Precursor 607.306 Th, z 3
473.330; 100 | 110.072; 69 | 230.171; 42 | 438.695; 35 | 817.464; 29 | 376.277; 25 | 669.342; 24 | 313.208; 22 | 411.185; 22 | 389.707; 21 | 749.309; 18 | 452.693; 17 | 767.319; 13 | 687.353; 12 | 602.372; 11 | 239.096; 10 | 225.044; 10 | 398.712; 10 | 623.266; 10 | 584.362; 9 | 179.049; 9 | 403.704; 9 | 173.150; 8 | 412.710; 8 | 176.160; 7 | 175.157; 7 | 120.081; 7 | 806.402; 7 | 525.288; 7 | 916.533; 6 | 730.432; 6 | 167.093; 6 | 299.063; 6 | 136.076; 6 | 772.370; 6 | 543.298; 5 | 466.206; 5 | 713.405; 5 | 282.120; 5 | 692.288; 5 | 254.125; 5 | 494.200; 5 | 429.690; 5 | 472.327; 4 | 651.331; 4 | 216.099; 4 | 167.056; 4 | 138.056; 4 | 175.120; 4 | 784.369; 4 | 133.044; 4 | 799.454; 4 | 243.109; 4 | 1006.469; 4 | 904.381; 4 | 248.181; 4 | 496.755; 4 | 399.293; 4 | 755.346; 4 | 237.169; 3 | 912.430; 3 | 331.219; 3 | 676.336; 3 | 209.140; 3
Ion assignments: 376.28: y1; 473.33: y2; 237.17: y2^2; 602.37: y3; 730.43: y4; 817.46: y5; 916.53: y6; 411.19: b1; 623.27: b3; 767.32: b5; 904.38: b6; 452.69: b6^2; 584.36: y3-18; 713.41: y4-17; 799.45: y5-18; 525.29: b3-98; 692.29: b4-18; 669.34: b5-98; 749.31: b5-18; 806.40: b6-98; 403.70: b6-98^2; 496.76: b8-98^2; 216.10: internal SQ; 282.12: internal SGH; 494.20: internal PDSGH; 110.07: Imm-H; 230.17: whole tag
Best hit: [+229.1629]-T[+79.9663]PDSGHVSQEPK[+229.1629] (very high, 99%)
Modifications: a TMT 6/10/11-plex tag on the N-terminus, phosphorylation on T1 and a TMT 6/10/11-plex tag on K12
Calculated mass: 1818.8919 Da
Intensity explained: 63%
Backbone bonds with an ion: 9 of 11
From protein: Rap1 GTPase-activating protein 1 (Rap1gap, A2ALS5)
Order not shown by the fragments: P2-D3, S4-G5

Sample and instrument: The analysed material came from Mus musculus. Conditions of this sample: strain: C57BL/6J; material: pancreatic islets.